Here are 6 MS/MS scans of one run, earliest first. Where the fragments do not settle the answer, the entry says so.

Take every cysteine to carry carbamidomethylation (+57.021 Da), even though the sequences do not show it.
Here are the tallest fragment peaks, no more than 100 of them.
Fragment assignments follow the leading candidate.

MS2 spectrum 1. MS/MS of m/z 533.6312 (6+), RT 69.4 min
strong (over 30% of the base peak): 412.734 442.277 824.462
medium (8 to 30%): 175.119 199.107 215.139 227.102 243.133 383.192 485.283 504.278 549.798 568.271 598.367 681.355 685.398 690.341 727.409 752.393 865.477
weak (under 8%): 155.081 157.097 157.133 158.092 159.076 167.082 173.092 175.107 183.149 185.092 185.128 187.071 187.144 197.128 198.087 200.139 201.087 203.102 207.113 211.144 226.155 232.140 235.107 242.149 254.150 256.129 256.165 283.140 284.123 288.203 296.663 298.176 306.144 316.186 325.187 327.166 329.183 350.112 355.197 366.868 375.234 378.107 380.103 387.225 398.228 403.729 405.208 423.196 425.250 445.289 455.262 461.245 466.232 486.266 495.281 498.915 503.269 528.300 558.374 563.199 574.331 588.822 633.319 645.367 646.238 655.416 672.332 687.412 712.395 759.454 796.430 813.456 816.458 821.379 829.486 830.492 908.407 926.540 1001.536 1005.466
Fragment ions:
- 445.289: y4
- 558.374: y5 +L
- 687.412: y6 +E
- 816.458: y7 +E
- 1001.536: y9 +GQ
- 549.798: y10^2 +P
- 366.868: y10^3
- 201.087: b2 +AE
- 824.462: y16-H2O^2
- 383.192: b4-NH3
- 173.092: a2
Possible peptides: {"AEAKPAPKPEAEPVLKPSAALPGQEELAARK at M+3": "60%", "other": "40%"}
Neutral mass: 3195.744 Da (M+3 peak)

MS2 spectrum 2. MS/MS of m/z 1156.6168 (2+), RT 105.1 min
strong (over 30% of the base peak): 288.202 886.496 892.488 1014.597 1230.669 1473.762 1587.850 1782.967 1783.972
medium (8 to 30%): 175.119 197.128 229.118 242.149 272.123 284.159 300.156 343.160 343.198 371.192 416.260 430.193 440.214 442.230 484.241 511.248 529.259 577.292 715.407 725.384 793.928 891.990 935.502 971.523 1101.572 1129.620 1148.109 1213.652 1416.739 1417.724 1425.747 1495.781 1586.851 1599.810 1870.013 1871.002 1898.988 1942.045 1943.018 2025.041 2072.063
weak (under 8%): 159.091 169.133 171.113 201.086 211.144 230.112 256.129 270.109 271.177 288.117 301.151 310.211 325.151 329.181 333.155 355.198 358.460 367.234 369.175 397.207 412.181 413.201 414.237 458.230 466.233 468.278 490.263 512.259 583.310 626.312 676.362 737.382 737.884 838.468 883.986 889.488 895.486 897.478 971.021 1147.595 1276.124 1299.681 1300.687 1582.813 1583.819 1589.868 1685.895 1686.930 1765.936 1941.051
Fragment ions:
- 175.119: y1 +R
- 288.202: y2 +L
- 490.263: y4 +SD
- 577.292: y5 +S
- 676.362: y6 +V
- 886.496: y8 +PL
- 1014.597: y9 +K
- 1129.620: y10 +D
- 1230.669: y11 +T
- 1416.739: y12 +W
- 1473.762: y13 +G
- 737.382: y13^2
- 1586.851: y14 +L
- 793.928: y14^2
- 1685.895: y15 +V
- 1782.967: y16 +P
- 891.990: y16^2
- 1870.013: y17 +S
- 935.502: y17^2
- 1941.051: y18 +A
- 971.021: y18^2
- 242.149: b3 +AAV
- 371.192: b4 +E
- 442.230: b5 +A
- 529.259: b6 +S
- 626.312: b7 +P
- 725.384: b8 +V
- 838.468: b9 +L
- 895.486: b10 +G
- 1425.747: b14
- 271.177: y2-NH3
- 1213.652: y11-NH3
- 1765.936: y16-NH3
- 511.248: b6-H2O
- 343.198: a4
- 414.237: a5
- 1147.595: precursor-NH3^2
- 169.133: internal PV-CO
- 171.113: internal AV
- 197.128: internal PV
- 201.086: internal EA
- 211.144: internal PL
- 229.118: internal VE
- 256.129: internal ASP
- 270.109: internal EAS-H2O
- 284.159: internal SPV
- 288.117: internal EAS
- 300.156: internal AVE
- 310.211: internal PVL
- 355.198: internal ASPV
- 367.234: internal PVLG
- 159.091: imm W
- 737.884: y13^2+i
- 892.488: y16^2+i
- 971.523: y18^2+i
- 1587.850: y14+i
- 1783.972: y16+i
- 1871.002: y17+i
- 1942.045: y18+i
Possible peptides: {"AAVEASPVLGWTDKPLVSSDLR at M+1": "99%"}
Taxon: Ruegeria pomeroyi | Neutral mass: 2311.219 Da (M+1 peak)

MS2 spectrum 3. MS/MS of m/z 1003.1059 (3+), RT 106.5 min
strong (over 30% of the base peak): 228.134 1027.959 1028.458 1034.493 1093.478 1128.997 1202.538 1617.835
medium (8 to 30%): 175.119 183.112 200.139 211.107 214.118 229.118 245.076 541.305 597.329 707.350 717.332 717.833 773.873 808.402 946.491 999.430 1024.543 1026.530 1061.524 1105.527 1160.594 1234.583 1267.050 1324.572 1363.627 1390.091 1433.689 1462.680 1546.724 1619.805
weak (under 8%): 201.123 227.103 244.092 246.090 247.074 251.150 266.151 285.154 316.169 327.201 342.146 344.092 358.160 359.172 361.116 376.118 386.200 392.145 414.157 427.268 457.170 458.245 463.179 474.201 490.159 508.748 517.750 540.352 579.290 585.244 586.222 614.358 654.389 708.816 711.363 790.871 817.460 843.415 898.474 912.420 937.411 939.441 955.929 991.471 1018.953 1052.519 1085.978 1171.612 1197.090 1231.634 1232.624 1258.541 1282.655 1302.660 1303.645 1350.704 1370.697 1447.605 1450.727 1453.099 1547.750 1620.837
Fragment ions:
- 175.119: y1 +R
- 614.358: y4 +PWR
- 1232.624: y10
- 790.871: y13^2 +TSC
- 912.420: y15^2 +NE
- 955.929: y16^2 +S
- 1027.959: y18^2 +GS
- 1093.478: y19^2 +M
- 1128.997: y20^2 +A
- 1202.538: y21^2 +F
- 1267.050: y22^2 +E
- 1324.572: y23^2 +D
- 1390.091: y24^2 +M
- 228.134: b2 +LN
- 359.172: b3 +M
- 474.201: b4 +D
- 597.329: y4-NH3
- 711.363: y5-NH3
- 1462.680: y12-NH3
- 1018.953: y18-H2O^2
- 1258.541: y22-NH3^2
- 211.107: b2-NH3
- 342.146: b3-NH3
- 457.170: b4-NH3
- 586.222: b5-NH3
- 200.139: a2
- 285.154: internal NAV
- 361.116: internal NMD
- 376.118: internal MDE
- 392.145: internal DEF
- 463.179: internal DEFA
- 490.159: internal NMDE
- 1028.458: y18^2+i
Possible peptides: {"LNMDEFAMGSSNETSCYGNAVNPWRR at M+1": "99%"}
Taxon: Ruegeria pomeroyi | Neutral mass: 3006.296 Da (M+1 peak)

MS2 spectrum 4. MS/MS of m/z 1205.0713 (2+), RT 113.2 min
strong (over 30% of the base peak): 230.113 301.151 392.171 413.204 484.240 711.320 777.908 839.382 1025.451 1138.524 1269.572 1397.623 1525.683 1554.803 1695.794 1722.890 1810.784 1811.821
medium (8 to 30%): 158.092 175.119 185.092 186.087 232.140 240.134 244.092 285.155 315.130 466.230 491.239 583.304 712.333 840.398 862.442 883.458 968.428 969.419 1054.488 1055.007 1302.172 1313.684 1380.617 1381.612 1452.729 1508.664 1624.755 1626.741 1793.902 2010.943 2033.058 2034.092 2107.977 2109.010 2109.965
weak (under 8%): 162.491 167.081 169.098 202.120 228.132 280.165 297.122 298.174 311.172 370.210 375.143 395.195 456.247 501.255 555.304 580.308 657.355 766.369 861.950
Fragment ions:
- 175.119: y1 +R
- 232.140: y2 +G
- 392.171: y3 +C
- 491.239: y4 +V
- 711.320: y6 +GY
- 839.382: y7 +Q
- 968.428: y8 +E
- 1025.451: y9 +G
- 1138.524: y10 +L
- 1269.572: y11 +M
- 1397.623: y12 +Q
- 1525.683: y13 +Q
- 1624.755: y14 +V
- 1695.794: y15 +A
- 2010.943: y18 +SID
- 2107.977: y19 +P
- 1054.488: y19^2
- 230.113: b2 +TQ
- 301.151: b3 +A
- 883.458: b9
- 158.092: y1-NH3
- 375.143: y3-NH3
- 1380.617: y12-NH3
- 1508.664: y13-NH3
- 580.308: b6-H2O
- 766.369: b8-H2O
- 202.120: a2
- 167.081: internal PS-H2O
- 169.098: internal AP
- 185.092: internal PS
- 186.087: internal QG
- 228.132: internal VQ
- 280.165: internal PSI-H2O
- 297.122: internal GEQ-H2O
- 298.174: internal PSI
- 315.130: internal GEQ
- 413.204: internal PSID
- 484.240: internal PSIDA
- 583.304: internal PSIDAV
- 1381.612: y12-NH3+i
Possible peptides: {"TQAPSIDAVQQMLGEQGYVCGR at M+1": "99%"}
Taxon: Ruegeria pomeroyi | Neutral mass: 2408.128 Da (M+1 peak)

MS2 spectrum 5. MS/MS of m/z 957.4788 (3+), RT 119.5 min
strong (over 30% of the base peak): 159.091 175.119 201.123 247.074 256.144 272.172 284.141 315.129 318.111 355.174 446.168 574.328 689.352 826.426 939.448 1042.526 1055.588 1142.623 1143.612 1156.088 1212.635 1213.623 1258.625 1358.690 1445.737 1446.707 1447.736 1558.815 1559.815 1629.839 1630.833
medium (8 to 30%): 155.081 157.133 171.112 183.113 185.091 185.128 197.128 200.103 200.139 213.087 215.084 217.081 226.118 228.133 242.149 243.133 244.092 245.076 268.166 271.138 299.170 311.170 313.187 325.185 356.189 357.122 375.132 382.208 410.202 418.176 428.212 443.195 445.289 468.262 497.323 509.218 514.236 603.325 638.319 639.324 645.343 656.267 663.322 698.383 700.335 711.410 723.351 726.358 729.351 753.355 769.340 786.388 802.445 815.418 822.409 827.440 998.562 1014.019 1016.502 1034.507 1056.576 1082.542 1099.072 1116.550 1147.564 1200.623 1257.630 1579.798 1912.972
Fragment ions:
- 445.289: y4
- 574.328: y5 +E
- 689.352: y6 +D
- 802.445: y7 +I
- 998.562: y9 +PV
- 1055.588: y10 +G
- 1142.623: y11 +S
- 1257.630: y12 +D
- 1358.690: y13 +T
- 1445.737: y14 +S
- 723.351: y14^2
- 1558.815: y15 +L
- 1629.839: y16 +A
- 815.418: y16^2
- 1912.972: y18 +PW
- 1014.019: y19^2 +N
- 1042.526: y20^2 +G
- 1099.072: y21^2 +L
- 1156.088: y22^2 +N
- 1212.635: y23^2 +L
- 375.132: b4
- 446.168: b5 +A
- 786.388: b8 +LNL
- 1147.564: y22-NH3^2
- 357.122: b4-H2O
- 656.267: b7-NH3
- 769.340: b8-NH3
- 939.448: b10-H2O
- 418.176: a5
- 299.170: internal ALN
- 318.111: internal AMD
- 355.174: internal PWA
- 382.208: internal LGNP
- 468.262: internal PWAL
- 159.091: imm W
- 1258.625: y12+i
- 1559.815: y15+i
- 1630.833: y16+i
Possible peptides: {"GAMDALNLGNPWALSTDSGPVIDEAARK at M+1": "99%"}
Taxon: Ruegeria pomeroyi | Neutral mass: 2869.415 Da (M+1 peak)

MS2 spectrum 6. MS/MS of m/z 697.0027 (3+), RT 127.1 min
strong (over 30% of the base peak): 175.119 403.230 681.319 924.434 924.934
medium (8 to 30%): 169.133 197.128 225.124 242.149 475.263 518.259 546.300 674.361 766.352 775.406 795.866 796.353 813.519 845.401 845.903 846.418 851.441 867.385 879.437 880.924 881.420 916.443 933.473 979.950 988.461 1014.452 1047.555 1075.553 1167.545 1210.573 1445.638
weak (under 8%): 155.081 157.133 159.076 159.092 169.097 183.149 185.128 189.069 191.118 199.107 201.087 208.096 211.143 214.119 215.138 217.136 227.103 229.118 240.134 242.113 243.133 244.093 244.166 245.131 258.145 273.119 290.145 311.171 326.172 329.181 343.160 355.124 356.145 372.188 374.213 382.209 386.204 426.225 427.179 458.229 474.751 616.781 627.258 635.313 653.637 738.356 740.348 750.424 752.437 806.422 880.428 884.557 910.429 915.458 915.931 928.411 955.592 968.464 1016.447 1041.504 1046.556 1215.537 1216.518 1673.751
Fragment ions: none
Possible peptides: unidentified
Neutral mass: 2087.986 Da

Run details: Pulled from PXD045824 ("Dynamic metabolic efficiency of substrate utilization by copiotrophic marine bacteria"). The study's record names Alteromonas macleodii and Ruegeria pomeroyi DSS-3. Experimental condition: strain: DSS-3; material: cells; medium: acetate. The proteins underwent trypsin digestion. Spectra from Orbitrap Fusion.